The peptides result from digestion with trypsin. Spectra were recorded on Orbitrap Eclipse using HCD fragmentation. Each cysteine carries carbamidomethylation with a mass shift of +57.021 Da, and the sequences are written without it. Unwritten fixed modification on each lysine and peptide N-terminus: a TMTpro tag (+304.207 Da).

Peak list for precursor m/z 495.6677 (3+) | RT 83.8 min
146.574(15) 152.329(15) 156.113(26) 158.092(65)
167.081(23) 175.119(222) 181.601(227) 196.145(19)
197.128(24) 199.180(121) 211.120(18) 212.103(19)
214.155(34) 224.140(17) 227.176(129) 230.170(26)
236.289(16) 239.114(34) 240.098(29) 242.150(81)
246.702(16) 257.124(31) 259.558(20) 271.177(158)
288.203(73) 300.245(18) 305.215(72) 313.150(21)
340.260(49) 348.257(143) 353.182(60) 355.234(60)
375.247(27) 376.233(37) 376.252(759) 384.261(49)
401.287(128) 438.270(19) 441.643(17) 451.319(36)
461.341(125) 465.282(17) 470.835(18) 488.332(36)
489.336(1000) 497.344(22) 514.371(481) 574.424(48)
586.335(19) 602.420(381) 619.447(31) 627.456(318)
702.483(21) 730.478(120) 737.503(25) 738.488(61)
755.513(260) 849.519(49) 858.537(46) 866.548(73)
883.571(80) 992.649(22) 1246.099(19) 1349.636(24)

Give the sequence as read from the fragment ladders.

A precursor at m/z 495.6677 with charge 3+ means a neutral mass of 1483.981 Da.

The y ions, taken from the C-terminus, build up from water plus a proton (19.018):
y1 175.119: +156.101 = R
y2 288.203: +113.084 = L/I
y3 401.287: +113.084 = L/I
y4 514.371: +113.084 = L/I
y5 627.456: +113.085 = L/I
y6 755.513: +128.057 = Q
y7 883.571: +128.058 = Q
Taking the last y ion from MH+ leaves 601.42 = a gap (residues unknown)

b ions: N-terminus first, starting mass one proton (1.007):
b1 376.252: +375.245 = A with the terminal +304.21
b2 489.336: +113.084 = L/I
b3 602.420: +113.084 = L/I
b4 730.478: +128.058 = Q
b5 858.537: +128.059 = Q

The peptide that matches is AILQQILLLR, with a calculated mass of 1483.977 Da. The mass differences alone cannot distinguish L from I.

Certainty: 0.99
Fragment ions:
* 158.09 = y1-NH3
* 175.12 = y1
* 199.18 = int(IL-CO)
* 214.16 = int(LQ-CO)
* 227.18 = int(IL)
* 242.15 = int(LQ)
* 257.12 = int(QQ)
* 271.18 = y2-NH3
* 288.20 = y2
* 305.22 = cleaved tag
* 340.26 = int(ILL)
* 348.26 = a1
* 355.23 = int(ILQ)
* 376.25 = b1
* 384.26 = y3-NH3
* 401.29 = y3
* 461.34 = a2
* 489.34 = b2
* 497.34 = y4-NH3
* 514.37 = y4
* 574.42 = a3
* 602.42 = b3
* 627.46 = y5
* 702.48 = a4
* 730.48 = b4
* 738.49 = y6-NH3
* 755.51 = y6
* 858.54 = b5
* 866.55 = y7-NH3
* 883.57 = y7